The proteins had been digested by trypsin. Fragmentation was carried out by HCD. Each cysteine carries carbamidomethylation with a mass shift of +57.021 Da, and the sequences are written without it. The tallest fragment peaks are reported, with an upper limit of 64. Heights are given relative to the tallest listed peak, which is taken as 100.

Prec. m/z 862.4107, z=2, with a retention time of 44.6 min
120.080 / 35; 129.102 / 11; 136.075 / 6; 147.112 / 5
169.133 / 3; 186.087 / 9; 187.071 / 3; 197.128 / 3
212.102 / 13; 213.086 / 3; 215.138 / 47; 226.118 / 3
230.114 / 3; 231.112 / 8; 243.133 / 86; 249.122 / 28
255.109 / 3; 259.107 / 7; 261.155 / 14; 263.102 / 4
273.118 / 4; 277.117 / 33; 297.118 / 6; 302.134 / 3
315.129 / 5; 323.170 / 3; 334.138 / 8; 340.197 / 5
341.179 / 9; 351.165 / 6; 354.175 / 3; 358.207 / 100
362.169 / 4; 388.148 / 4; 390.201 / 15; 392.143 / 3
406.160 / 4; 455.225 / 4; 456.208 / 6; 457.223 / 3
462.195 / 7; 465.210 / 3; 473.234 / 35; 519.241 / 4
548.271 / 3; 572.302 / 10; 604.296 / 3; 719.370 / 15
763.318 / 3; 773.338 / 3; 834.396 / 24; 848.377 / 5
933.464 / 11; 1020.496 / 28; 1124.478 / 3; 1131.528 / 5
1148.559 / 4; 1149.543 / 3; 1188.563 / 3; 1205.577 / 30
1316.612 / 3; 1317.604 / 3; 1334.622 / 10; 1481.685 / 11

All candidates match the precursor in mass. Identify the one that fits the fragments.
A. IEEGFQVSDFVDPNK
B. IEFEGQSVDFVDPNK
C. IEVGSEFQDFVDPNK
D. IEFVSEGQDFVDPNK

Select B (IEFEGQSVDFVDPNK). For the b and y ions, the match counts are 11 for A, 16 for B, 9 for C and 11 for D.

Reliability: 99%
Peak identities:
120.080  immonium F
129.102  y1-18
147.112  y1
186.087  int(GQ)
187.071  int(EG)
212.102  int(PN)
213.086  int(DP)
215.138  a2
243.133  b2
249.122  int(EF-28)
255.109  int(GQS-18)
259.107  int(EF-18)
261.155  y2
263.102  int(DF)
273.118  int(GQS)
277.117  int(EF)
297.118  int(EGQ-18)
302.134  int(SVD)
315.129  int(EGQ)
334.138  int(FEG)
340.197  y3-18
341.179  y3-17
358.207  y3
362.169  int(VDF)
388.148  int(EFE-18)
390.201  b3
406.160  int(EFE)
455.225  y4-18
456.208  y4-17
462.195  int(FEGQ)
473.234  y4
519.241  b4
572.302  y5
719.370  y6
773.338  b7-18
834.396  y7
933.464  y8
1020.496  y9
1131.528  y10-17
1148.559  y10
1205.577  y11
1316.612  y12-18
1317.604  y12-18 13C
1334.622  y12
1481.685  y13